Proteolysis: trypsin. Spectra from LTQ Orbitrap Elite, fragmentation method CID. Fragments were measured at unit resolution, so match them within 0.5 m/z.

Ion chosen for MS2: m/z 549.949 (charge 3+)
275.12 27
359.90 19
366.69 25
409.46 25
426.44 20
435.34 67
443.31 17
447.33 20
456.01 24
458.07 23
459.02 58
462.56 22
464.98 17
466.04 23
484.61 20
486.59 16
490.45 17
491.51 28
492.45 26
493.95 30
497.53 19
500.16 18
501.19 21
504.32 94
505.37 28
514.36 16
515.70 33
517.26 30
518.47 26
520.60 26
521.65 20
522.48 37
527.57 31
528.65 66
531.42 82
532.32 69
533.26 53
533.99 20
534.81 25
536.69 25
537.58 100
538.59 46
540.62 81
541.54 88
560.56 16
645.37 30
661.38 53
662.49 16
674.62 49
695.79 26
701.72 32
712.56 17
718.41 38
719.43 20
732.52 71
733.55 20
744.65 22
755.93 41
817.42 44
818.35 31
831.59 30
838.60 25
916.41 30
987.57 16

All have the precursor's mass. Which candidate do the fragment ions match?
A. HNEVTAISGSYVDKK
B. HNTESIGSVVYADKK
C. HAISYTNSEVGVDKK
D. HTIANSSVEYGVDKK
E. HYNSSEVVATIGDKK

HYNSSEVVATIGDKK, candidate E. The matched b and y ions number 4 for A, 3 for B, 5 for C, 4 for D and 18 for E.

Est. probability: 99%
Fragment matches:
y7 732.52
b8++ 459.02
y6 661.38
y13++ 674.62
b7 817.42
y14++ 755.93
b6 718.41
b8 916.41
y8 831.59
y2 275.12
b7++ 409.46
y7++ 366.69
y9++ 466.04
b6 isotope 719.43
y4 447.33
y7 isotope 733.55
b6++ 359.90
y5 560.56
y6 isotope 662.49
b9 987.57